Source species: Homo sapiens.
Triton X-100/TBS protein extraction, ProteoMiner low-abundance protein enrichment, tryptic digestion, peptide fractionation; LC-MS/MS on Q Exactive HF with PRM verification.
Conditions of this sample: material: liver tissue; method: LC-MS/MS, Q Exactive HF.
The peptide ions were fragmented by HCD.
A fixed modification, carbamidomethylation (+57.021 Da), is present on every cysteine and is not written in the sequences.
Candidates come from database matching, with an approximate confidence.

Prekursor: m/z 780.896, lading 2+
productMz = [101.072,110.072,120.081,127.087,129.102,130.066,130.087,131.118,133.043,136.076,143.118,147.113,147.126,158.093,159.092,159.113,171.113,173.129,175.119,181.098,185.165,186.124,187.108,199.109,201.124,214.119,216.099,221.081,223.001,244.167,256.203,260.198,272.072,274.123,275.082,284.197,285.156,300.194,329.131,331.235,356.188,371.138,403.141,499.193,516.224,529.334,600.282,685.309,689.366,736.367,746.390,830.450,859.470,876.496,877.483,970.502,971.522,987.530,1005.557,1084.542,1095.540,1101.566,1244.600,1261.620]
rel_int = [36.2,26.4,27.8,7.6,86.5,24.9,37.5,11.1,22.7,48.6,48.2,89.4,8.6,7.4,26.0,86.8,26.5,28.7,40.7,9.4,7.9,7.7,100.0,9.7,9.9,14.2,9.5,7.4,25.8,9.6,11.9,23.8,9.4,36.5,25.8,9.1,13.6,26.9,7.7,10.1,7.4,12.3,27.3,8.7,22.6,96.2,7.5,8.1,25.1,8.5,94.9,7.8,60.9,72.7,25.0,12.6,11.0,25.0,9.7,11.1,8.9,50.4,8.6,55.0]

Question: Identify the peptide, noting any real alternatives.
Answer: SVICNQLGCPTAIK
Reliability: 0.99

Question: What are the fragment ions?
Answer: 101.072 imm Q; 129.102 y1-H2O+; 130.087 y1-NH3+; 133.043 imm C(cam); 143.118 LG-CO internal; 147.113 y1+; 159.113 a2+; 171.113 LG internal; 181.098 PT-H2O internal; 187.108 b2+; 199.109 PT internal; 260.198 y2+; 274.123 IC internal; 275.082 CN internal; 300.194 b3+; 331.235 y3+; 403.141 CNQ internal; 516.224 ICNQ internal; 529.334 y5+; 685.309 b6-NH3+; 689.366 y6+; 746.390 y7+; 859.470 y8+; 970.502 y9-NH3+; 987.530 y9+; 1084.542 y10-NH3+; 1101.566 y10+; 1261.620 y11+

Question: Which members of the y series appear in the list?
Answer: y1, y2, y3, y5, y6, y7, y8, y9, y10 and y11.

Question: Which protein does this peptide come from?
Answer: Scavenger receptor cysteine-rich type 1 protein M130 (CD163, Q86VB7), residues 86 to 99.